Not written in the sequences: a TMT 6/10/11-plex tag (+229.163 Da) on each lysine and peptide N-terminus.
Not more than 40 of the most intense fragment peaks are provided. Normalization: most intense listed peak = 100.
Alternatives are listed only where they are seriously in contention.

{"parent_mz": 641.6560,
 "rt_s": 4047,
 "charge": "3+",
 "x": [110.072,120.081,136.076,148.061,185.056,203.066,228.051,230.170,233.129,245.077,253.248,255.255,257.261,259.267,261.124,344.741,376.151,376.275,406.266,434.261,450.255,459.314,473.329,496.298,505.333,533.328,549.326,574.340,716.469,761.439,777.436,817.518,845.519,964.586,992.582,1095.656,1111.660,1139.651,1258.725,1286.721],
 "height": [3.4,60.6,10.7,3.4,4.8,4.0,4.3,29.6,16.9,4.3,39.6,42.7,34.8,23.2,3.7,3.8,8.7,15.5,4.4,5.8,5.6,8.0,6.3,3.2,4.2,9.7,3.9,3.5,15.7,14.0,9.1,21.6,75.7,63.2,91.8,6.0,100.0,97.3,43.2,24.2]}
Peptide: KEEFFFPYDNE
ID confidence: 0.98
Runners-up: -
PTMs: only the fixed ones; Calculated monoisotopic mass: 1921.9504 Da; Error: -2.2 ppm; Explained intensity: 72%; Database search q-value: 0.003; Taxon: Pisum sativum; Neutral mass: 1921.946 Da; Specificity: one end was not made by the enzyme
Ion assignments: a5 = 1111.660; b5 = 1139.651; b4 = 992.582; b3 = 845.519; a4 = 964.586; Imm-F = 120.081; a6 = 1258.725; intact tag = 230.170; b6 = 1286.721; a3 = 817.518; int PY-CO = 233.129; b2 = 716.469; Imm-Y = 136.076; int PYD = 376.151; y2-NH3 = 245.077; int PY = 261.124; y1 = 148.061

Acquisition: Sampled organism(s): Lathyrus oleraceus subsp. oleraceus. Experimental condition: material: seed protein isolate. The proteins were cleaved with trypsin. Instrument used: Q Exactive.